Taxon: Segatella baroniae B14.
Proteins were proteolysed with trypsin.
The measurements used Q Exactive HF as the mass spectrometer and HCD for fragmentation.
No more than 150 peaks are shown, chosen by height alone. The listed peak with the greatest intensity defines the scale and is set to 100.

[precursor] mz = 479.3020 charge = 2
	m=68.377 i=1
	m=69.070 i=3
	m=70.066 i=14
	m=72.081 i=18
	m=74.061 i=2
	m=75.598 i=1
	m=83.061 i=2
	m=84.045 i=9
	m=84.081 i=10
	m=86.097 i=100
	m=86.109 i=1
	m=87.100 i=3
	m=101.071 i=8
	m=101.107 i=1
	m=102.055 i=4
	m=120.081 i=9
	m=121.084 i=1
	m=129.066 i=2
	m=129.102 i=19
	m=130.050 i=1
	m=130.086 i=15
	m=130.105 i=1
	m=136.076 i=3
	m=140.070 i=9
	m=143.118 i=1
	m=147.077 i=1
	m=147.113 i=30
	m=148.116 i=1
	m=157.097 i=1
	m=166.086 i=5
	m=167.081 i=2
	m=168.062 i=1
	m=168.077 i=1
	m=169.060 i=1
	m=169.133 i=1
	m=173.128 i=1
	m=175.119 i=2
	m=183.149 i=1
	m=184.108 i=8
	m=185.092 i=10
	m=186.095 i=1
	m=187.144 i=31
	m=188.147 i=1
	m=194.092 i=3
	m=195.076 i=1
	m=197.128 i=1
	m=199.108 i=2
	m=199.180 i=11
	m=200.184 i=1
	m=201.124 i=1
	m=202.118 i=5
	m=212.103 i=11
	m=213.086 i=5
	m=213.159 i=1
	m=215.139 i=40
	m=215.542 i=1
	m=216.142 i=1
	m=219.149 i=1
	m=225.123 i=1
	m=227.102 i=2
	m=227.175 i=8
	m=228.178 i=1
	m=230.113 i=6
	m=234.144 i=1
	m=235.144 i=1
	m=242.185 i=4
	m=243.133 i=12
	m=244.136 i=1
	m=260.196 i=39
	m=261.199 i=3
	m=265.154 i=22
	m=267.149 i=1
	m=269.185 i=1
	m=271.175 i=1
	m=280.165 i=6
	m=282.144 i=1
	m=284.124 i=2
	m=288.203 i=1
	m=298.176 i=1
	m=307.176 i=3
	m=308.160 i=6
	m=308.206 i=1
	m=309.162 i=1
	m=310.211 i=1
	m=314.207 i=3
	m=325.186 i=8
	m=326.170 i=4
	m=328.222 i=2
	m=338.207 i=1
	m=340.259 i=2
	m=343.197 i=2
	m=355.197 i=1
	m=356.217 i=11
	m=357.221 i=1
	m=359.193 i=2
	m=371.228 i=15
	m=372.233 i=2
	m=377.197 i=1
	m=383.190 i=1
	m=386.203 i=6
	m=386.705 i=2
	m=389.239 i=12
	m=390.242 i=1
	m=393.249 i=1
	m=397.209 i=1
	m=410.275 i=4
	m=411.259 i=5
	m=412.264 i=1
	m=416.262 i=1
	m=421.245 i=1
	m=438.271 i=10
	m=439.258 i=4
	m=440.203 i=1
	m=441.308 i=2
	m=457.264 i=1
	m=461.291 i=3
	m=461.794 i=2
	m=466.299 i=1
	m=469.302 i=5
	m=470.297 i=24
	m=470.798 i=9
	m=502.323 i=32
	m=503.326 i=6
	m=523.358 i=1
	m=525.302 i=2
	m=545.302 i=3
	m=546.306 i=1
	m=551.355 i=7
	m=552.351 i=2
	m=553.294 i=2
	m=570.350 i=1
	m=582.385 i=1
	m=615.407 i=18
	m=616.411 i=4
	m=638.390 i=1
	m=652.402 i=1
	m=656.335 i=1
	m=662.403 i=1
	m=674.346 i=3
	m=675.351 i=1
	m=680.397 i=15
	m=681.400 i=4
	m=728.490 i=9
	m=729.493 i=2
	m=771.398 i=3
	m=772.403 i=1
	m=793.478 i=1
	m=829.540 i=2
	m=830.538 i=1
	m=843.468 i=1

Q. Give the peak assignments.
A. y1 at 147.113, y2 at 260.196, y3 at 389.239, y4 at 502.323, y5 at 615.407, y5^2 at 308.206, y6 at 728.490, y7 at 829.540, b2 at 230.113, b3 at 343.197, y1-H2O at 129.102, y1-NH3 at 130.086, y2-H2O at 242.185, y3-H2O at 371.228, b2-H2O at 212.103, b2-NH3 at 213.086, b3-H2O at 325.186, b3-NH3 at 326.170, b4-H2O at 438.271, b4-NH3 at 439.258, b5-H2O at 551.355, b6-H2O at 680.397, b7-H2O at 793.478, a1 at 101.071, a2 at 202.118, precursor-H2O^2 at 470.297, int. TL-CO at 187.144, int. TL-H2O at 197.128, int. LI-CO at 199.180, int. TL at 215.139, int. IE-H2O at 225.123, int. LI at 227.175, int. IE at 243.133, int. TLI-H2O at 310.211, int. TLI at 328.222, int. IIE-H2O at 338.207, int. LII at 340.259, int. IIE at 356.217, int. TLII at 441.308, int. LIIE at 469.302, immonium T at 74.061, immonium E-H2O at 84.045, immonium K-NH3 at 84.081, immonium L/I at 86.097, immonium K at 101.107, immonium E at 102.055, immonium L/I iso1 at 87.100, y1-H2O iso1 at 130.105, y1 iso1 at 148.116, int. TL-CO iso1 at 188.147, int. LI-CO iso1 at 200.184, int. TL iso1 at 216.142, int. LI iso1 at 228.178, int. IE iso1 at 244.136, y2 iso1 at 261.199, int. IIE iso1 at 357.221, y3-H2O iso1 at 372.233, y3 iso1 at 390.242, precursor-H2O^2 iso1 at 470.798, y4 iso1 at 503.326, y5 iso1 at 616.411, b6-H2O iso1 at 681.400, y6 iso1 at 729.493, y7 iso1 at 830.538

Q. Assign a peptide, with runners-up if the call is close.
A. QTLIIEIK
Estimated confidence: confident
Not ruled out: none close
Another precursor seems to contribute: LPDAVGIPEEQLR/3 at m/z 479.60, with y1 at 175.119, y2 at 288.203, b4 at 397.209, y3 at 416.262, y4 at 545.302, b6 at 553.294, y5 at 674.346, y6 at 771.398